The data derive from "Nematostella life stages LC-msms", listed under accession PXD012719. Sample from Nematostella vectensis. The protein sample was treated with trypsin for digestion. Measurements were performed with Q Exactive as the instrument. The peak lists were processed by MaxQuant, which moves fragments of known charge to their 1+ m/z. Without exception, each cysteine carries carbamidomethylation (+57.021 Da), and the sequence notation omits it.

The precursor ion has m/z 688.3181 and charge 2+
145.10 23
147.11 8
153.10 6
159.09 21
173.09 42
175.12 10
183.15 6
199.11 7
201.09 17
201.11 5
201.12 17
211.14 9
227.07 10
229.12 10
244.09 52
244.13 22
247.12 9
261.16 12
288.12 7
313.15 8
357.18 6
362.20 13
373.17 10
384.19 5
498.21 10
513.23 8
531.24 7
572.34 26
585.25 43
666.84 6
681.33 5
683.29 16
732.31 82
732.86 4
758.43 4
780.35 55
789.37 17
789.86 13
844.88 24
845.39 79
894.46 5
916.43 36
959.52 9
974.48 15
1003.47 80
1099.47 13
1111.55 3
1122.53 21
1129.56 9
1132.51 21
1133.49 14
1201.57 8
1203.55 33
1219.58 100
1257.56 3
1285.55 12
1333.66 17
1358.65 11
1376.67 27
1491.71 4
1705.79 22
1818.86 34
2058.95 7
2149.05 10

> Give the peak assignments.
145.10 [a2], 173.09 [b2], 175.12 [y1], 201.09 [int(AE)], 244.13 [b3], 288.12 [int(AES)], 373.17 [b4], 498.21 [y3], 513.23 [b6-H2O], 531.24 [b6], 585.25 [y4], 732.31 [y5], 845.39 [y6], 916.43 [y7], 1003.47 [y8], 1132.51 [y9], 1203.55 [y10], 1257.56 [y11-NH3]

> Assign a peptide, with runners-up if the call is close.
TAAESALFSCYR
Est. probability: 99%